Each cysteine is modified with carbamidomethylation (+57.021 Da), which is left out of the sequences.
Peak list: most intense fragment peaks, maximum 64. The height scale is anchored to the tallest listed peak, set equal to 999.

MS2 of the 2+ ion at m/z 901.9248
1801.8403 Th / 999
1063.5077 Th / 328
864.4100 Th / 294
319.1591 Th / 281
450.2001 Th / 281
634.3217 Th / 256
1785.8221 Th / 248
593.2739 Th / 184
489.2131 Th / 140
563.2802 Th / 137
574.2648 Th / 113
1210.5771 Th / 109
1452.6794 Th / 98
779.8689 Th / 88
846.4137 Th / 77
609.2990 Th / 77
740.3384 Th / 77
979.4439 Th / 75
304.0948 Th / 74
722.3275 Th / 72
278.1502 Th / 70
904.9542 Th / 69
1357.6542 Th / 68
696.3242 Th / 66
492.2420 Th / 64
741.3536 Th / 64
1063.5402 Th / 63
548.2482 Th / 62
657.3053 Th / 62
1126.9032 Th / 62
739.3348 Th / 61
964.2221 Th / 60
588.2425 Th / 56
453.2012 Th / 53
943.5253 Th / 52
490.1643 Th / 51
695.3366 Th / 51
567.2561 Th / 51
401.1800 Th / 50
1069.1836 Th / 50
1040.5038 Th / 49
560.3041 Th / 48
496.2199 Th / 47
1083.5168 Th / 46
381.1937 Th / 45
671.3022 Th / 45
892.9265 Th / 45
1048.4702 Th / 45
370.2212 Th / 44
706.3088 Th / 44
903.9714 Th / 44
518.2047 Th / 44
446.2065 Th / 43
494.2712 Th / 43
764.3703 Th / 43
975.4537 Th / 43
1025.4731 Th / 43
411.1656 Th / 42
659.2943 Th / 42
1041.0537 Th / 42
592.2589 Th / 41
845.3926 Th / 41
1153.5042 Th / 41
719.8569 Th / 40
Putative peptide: VM(+15.99)VYTLTDSDTNKDGK
Certainty: uncertain, 60%
Close rivals: n/a
Measured neutral mass: 1801.835 Da
Assignments:
319.1591	y3
864.4100	y8
892.9265	precursor-18^2
979.4439	y9

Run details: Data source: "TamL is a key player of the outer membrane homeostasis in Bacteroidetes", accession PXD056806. The sample under study is from Flavobacterium johnsoniae. Conditions of this sample: medium: CYE medium. The protease used was trypsin. Which instrument? timsTOF Pro.